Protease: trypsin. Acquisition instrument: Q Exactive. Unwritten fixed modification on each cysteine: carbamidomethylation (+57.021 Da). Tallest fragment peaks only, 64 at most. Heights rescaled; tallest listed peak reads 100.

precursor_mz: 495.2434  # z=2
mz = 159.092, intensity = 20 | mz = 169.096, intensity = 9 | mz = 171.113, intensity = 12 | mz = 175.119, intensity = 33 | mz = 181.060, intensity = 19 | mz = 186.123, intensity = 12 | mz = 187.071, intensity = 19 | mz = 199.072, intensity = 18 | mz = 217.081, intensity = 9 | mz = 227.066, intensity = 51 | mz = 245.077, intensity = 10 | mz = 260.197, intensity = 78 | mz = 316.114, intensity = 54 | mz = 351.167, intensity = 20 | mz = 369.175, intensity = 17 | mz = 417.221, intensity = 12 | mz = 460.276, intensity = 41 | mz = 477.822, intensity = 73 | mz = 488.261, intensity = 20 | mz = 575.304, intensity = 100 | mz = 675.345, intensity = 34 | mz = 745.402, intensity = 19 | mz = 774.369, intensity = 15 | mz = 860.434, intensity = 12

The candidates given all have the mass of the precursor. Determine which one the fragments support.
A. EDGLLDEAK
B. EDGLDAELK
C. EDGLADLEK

Choice B, EDGLDAELK. Matching the b and y ions to the spectrum gives 4 for A, 6 for B and 4 for C.

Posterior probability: 0.99
Identified fragments:
* 260.197 = y2
* 460.276 = y4
* 575.304 = y5
* 745.402 = y7
* 860.434 = y8
* 245.077 = b2
* 227.066 = b2-18
* 217.081 = a2
* 171.113 = internal-GL
* 187.071 = internal-DA
* 316.114 = internal-DAE